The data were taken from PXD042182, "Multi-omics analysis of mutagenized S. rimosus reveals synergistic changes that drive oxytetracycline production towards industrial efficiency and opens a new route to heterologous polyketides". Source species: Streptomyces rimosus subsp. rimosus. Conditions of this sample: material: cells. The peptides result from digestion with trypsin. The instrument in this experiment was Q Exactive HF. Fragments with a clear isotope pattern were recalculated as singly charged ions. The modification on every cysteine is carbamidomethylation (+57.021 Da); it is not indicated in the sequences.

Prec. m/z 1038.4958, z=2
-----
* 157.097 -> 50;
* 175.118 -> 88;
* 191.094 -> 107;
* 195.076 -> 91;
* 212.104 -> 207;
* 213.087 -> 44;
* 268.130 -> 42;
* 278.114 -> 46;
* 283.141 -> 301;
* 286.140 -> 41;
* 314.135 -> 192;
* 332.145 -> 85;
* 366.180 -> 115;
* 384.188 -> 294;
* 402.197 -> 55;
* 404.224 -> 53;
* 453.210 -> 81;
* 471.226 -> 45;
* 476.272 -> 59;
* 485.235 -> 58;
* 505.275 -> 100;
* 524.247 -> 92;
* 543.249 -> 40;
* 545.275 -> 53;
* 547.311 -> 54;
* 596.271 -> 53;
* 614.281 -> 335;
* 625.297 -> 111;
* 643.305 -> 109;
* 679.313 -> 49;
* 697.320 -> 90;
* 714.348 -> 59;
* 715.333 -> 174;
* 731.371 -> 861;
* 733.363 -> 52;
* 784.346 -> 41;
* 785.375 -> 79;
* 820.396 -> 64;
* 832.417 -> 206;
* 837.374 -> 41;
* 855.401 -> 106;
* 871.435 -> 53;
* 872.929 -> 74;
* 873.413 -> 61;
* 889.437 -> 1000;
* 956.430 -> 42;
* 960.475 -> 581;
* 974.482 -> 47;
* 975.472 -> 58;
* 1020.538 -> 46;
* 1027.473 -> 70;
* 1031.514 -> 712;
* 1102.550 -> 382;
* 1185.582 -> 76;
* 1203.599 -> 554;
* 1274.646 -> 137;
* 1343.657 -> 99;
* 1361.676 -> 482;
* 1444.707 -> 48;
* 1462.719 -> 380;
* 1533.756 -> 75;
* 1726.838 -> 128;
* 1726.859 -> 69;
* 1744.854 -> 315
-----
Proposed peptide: [Acetyl]-STTPNATSATAAAGTPETGTAR
Confidence in the match: very high, 99%
Alternative assignments: none found
Molecular formula: C83H138N26O36; Calculated mass: 2074.9767 Da; Error: +0.2 ppm; Backbone bonds with an ion: 15 of 21; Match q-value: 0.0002; Species: Streptomyces rimosus; Measured neutral mass: 2074.977 Da
Annotation: {"y1": 175.118, "int PN": 212.104, "b2-H2O": 213.087, "int PNA": 283.141, "b3-H2O": 314.135, "b3": 332.145, "int TPNA": 384.188, "y4": 404.224, "y5": 505.275, "b5": 543.249, "b6-H2O": 596.271, "b6": 614.281, "b7-H2O": 697.320, "y7-NH3": 714.348, "b7": 715.333, "y7": 731.371, "b8-H2O": 784.346, "y8": 832.417, "y9-H2O": 871.435, "y19^2": 872.929, "y9": 889.437, "b10-H2O": 956.430, "y10": 960.475, "b11-H2O": 1027.473, "y11": 1031.514, "y12": 1102.550, "y13-H2O": 1185.582, "y13": 1203.599, "y14": 1274.646, "y15-H2O": 1343.657, "y15": 1361.676, "y16-H2O": 1444.707, "y16": 1462.719, "y17": 1533.756, "y19-H2O": 1726.838, "y19": 1744.854}